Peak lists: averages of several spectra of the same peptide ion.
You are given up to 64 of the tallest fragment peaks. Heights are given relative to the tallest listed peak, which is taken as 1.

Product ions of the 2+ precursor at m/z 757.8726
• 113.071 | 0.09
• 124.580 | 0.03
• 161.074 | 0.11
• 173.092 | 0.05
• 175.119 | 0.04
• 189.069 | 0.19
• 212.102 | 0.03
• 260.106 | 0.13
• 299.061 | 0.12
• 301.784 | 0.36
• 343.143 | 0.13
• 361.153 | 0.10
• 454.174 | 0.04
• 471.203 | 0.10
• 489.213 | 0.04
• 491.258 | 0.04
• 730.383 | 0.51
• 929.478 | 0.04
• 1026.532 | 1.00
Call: GMATQPAQPAAGTSAR [very strong]
Modifications: none
Matched peaks:
• 113.071 | 0.09 = ?
• 124.580 | 0.03 = ?
• 161.074 | 0.11 = a2
• 173.092 | 0.05 = int AT
• 175.119 | 0.04 = y1
• 189.069 | 0.19 = b2
• 212.102 | 0.03 = ?
• 260.106 | 0.13 = b3
• 299.061 | 0.12 = ?
• 301.784 | 0.36 = ?
• 343.143 | 0.13 = b4-H2O
• 361.153 | 0.10 = b4
• 454.174 | 0.04 = ?
• 471.203 | 0.10 = b5-H2O
• 489.213 | 0.04 = b5
• 491.258 | 0.04 = y5
• 730.383 | 0.51 = y8
• 929.478 | 0.04 = y10
• 1026.532 | 1.00 = y11

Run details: Taxonomy: Escherichia coli. Acquired with HCD fragmentation.